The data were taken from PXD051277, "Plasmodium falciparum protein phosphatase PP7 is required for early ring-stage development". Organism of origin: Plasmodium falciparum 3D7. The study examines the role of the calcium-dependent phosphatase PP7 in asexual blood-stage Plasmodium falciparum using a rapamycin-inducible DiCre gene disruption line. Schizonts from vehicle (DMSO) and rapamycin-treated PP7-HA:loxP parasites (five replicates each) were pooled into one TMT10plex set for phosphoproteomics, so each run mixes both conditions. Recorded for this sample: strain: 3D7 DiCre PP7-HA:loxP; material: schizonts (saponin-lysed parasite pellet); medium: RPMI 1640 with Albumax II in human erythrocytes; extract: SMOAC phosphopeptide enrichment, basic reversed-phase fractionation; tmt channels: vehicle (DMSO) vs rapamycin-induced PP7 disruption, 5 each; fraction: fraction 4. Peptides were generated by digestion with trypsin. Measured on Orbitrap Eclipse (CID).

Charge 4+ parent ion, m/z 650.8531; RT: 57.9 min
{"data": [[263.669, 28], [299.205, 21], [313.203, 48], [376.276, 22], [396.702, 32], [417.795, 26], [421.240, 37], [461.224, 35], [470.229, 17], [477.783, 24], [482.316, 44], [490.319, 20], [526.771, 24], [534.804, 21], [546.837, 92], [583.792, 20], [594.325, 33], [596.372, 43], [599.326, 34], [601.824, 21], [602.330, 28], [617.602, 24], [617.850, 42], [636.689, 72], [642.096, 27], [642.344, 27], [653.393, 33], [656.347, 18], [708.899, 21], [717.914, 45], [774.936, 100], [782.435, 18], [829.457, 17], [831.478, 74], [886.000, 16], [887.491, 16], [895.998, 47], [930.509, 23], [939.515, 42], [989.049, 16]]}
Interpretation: (tmt)-RAS(ph)VSEINENVEETK(tmt)K(tmt)
Reliability: 0.98
Modifications: a TMT 6/10/11-plex tag on the N-terminus, phosphorylation on S3, a TMT 6/10/11-plex tag on K15 and a TMT 6/10/11-plex tag on K16 | Chemical formula: C99[13C]12H190N26[15N]3O39P | Theoretical neutral mass: 2599.3827 Da | Error: +0.2 ppm | Explained intensity: 71% | Protein: EMP1-trafficking protein (PF3D7_0730900, Q8IBF2) | Species: Plasmodium falciparum | Residues the ladder does not order: R1-S3, T14-K15
Fragment ions: b3-H3PO4++ 263.669; b4-H3PO4++ 313.203; y1+ 376.276; b5-H2O++ 396.702; y3++ 417.795; b6-H3PO4++ 421.240; b6-H2O++ 461.224; b6++ 470.229; b7-H3PO4++ 477.783; y4++ 482.316; b7++ 526.771; b8-H3PO4++ 534.804; y5++ 546.837; b8++ 583.792; y6++ 596.372; b9-H3PO4++ 599.326; y7++ 653.393; b10-H3PO4++ 656.347; y8++ 717.914; y9++ 774.936; y10++ 831.478; y11-NH3++ 887.491; y11++ 895.998; y12-H2O++ 930.509; y12++ 939.515; y13++ 989.049